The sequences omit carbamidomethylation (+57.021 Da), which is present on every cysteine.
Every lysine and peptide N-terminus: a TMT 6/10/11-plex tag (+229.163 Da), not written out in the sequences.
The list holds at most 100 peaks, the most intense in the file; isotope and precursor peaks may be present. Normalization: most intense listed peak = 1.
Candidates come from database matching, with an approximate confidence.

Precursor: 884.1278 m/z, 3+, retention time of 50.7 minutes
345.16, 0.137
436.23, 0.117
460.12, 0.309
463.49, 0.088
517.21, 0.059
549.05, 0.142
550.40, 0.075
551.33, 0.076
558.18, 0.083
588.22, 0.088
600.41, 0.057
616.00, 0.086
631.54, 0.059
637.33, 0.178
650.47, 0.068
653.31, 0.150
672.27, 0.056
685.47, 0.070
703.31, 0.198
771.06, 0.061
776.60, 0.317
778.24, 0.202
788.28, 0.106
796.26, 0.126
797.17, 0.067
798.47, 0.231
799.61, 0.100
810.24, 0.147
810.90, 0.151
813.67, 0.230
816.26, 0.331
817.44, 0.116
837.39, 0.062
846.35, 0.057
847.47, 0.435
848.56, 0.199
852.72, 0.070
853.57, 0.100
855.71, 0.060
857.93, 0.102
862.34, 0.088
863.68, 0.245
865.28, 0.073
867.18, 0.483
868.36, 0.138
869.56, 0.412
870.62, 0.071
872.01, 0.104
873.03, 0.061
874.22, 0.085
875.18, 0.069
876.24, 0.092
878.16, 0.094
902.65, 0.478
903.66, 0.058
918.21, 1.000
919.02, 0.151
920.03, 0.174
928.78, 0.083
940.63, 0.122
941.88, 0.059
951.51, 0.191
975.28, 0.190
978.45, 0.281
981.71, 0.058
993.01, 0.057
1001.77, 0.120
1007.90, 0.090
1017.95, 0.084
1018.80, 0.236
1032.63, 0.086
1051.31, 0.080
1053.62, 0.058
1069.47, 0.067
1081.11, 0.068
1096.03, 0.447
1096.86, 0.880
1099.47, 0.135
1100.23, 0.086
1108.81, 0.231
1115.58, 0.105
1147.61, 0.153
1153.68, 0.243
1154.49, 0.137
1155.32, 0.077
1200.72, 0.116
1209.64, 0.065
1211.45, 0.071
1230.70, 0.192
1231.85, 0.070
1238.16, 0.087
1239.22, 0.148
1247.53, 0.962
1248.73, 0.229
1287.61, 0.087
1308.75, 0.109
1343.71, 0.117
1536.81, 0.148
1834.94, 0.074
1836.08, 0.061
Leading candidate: no confident match

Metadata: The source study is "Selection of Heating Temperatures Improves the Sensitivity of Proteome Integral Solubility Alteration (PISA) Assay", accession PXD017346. Sample: Homo sapiens. Lysates reduced (TCEP), alkylated (iodoacetamide), SP3 on-bead Lys-C/trypsin digestion, TMT labelling, pooling, high-pH reversed-phase fractionation into 24 fractions; LC-MS/MS with FAIMS on Orbitrap Fusion. The proteins had been digested by trypsin. Recorded with CID fragmentation (instrument: Orbitrap Fusion). Expect fragment mass errors of up to 0.5 m/z.